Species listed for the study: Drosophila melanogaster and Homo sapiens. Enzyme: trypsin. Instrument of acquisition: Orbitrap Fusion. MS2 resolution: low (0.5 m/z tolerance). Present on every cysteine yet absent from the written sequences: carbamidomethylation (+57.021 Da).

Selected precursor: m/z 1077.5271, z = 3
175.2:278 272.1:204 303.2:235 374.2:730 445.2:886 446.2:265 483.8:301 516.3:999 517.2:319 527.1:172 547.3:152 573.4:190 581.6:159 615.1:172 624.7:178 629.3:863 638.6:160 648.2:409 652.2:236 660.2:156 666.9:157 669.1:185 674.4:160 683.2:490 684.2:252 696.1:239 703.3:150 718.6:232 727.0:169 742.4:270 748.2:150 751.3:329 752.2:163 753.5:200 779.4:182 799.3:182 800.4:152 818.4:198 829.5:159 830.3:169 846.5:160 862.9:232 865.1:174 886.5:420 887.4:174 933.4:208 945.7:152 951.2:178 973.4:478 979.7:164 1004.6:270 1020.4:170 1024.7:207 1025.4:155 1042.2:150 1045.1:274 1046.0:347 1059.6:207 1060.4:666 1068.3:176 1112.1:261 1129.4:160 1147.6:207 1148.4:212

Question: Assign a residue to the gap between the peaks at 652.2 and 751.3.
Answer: Measured gap 99.1 versus residue mass 99.1: a match to valine (V).

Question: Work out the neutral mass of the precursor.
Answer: 3229.559 Da, obtained as 3 × (m/z − 1.00728).

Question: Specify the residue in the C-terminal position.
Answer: It is arginine (R).

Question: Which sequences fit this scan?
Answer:
#1 GSSPHSVVLSAASNAASASNSNSSSSGSLLAAAQR: confident

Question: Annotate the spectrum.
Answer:
y1	175.2
y2	303.2
y3	374.2
y4	445.2
y4 isotope	446.2
y5	516.3
y5 isotope	517.2
b12++	547.3
y6	629.3
b14++	648.2
b7	652.2
b15++	683.2
y7	742.4
b8	751.3
b8 isotope	752.2
y8	829.5
y9	886.5
y9 isotope	887.4
y10	973.4
y11	1060.4
b25++ or y12-H2O	1129.4
y12	1147.6

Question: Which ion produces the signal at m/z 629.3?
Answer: m/z 629.3 is y6: the last 6 residues (LAAAQR), charge 1+.

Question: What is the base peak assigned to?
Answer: m/z: 516.3 | Ion: y5 | Description: the last 5 residues (AAAQR), charge 1+

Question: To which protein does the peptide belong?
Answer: Transcription initiation factor TFIID subunit 6 (Taf6, P49847, Drosophila melanogaster), residues 545 to 579.